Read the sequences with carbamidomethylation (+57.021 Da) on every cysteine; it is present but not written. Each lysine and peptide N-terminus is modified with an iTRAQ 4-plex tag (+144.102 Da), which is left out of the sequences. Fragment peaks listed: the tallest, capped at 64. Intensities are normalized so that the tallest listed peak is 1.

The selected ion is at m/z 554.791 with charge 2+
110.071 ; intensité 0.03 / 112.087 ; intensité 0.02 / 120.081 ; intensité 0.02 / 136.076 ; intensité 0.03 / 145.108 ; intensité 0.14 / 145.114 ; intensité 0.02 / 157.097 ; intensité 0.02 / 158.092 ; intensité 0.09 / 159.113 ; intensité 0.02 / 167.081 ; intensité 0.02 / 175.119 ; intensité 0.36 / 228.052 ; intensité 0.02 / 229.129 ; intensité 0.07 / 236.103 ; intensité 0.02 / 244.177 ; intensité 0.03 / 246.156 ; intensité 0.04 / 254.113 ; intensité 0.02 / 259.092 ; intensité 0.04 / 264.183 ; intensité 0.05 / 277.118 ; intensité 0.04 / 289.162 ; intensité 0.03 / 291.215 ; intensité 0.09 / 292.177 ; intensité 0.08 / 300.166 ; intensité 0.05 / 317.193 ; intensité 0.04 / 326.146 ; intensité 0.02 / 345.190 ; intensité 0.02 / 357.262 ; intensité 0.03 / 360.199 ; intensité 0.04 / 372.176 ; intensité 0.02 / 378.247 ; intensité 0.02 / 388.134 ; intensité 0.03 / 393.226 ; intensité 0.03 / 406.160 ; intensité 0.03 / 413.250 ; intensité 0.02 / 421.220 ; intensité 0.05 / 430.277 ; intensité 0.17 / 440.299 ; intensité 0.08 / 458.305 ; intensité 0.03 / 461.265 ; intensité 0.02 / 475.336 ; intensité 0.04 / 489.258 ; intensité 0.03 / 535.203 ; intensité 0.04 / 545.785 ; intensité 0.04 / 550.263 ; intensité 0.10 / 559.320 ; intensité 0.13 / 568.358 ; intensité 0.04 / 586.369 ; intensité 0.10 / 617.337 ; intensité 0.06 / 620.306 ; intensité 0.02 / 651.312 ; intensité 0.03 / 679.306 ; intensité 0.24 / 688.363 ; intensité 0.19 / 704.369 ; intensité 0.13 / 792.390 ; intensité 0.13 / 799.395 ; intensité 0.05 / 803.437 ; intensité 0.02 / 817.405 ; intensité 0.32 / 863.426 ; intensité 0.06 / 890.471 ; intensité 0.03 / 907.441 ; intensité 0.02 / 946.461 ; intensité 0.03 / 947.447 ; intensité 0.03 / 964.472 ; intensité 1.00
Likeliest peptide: FEEELAAR - 0.99
PTMs: only the fixed ones | Chemical formula: C46[13C]3H77N12[15N]O16 | Theoretical neutral mass: 1107.5682 Da | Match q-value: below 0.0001 | Source protein: Nucleobindin-1 (Nucb1, Q02819) | Location: 349-356
Assigned peaks: 175.119 y(1); 246.156 y(2); 317.193 y(3); 430.277 y(4); 559.320 y(5); 688.363 y(6); 817.405 y(7); 292.177 b(1); 421.220 b(2); 550.263 b(3); 679.306 b(4); 792.390 b(5); 863.426 b(6); 158.092 y(1)-NH3; 229.129 y(2)-NH3; 300.166 y(3)-NH3; 413.250 y(4)-NH3; 799.395 y(7)-H2O; 264.183 a(1); 393.226 a(2); 651.312 a(4); 545.785 prec-H2O^2+; 259.092 internal EE; 372.176 internal EEL; 388.134 internal EEE; 112.087 immonium R-NH3; 120.081 immonium F; 145.108 intact tag

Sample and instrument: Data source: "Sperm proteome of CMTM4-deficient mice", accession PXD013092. Sample from Mus musculus. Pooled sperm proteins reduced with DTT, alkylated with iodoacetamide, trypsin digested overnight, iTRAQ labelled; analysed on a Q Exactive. Enzyme: trypsin. Mass spectrometer: Q Exactive.